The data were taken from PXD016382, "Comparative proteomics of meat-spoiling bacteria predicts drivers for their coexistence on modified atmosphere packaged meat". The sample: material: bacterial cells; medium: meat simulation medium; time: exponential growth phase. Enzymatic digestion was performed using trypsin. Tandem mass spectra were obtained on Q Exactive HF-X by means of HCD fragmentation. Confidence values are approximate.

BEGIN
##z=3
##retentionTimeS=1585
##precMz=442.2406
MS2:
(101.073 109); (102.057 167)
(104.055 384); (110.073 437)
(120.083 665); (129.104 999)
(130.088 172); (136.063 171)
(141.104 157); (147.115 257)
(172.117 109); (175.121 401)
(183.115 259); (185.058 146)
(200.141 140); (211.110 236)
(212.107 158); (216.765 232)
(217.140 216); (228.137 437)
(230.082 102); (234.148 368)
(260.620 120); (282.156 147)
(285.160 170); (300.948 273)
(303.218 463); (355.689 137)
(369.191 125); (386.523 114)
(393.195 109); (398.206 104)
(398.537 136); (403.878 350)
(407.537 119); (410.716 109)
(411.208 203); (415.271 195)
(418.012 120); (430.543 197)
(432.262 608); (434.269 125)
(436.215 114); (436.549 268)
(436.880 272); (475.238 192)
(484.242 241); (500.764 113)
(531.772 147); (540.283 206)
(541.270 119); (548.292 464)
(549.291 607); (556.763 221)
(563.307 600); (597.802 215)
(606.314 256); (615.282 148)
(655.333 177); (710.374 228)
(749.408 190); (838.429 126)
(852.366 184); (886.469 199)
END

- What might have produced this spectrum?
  {"INPNHSVETVSK": "99%"}

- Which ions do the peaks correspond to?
  immonium E	102.057
immonium H	110.073
y1-H2O+	129.104
y1-NH3+	130.088
y1+	147.115
a2+	200.141
b2-NH3+	211.110
b2+	228.137
y2+	234.148
y5++	282.156
y4+	434.269
y9++	500.764
y10-H2O++	540.283
y10++	549.291
y5+	563.307
y11-NH3++	597.802
y11++	606.314
y7+	749.408
y8+	886.469

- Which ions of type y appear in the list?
  y1, y2, y4, y5, y7, y8, y9, y10 and y11.

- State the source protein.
  DUF3899 domain-containing protein (RAK27_14720, A0AAW9KCR2, Carnobacterium maltaromaticum), residues 62 to 73.

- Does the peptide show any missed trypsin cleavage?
  No.

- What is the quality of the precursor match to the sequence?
  Referenced to the computed m/z of 442.2334, the error is +16.4 ppm.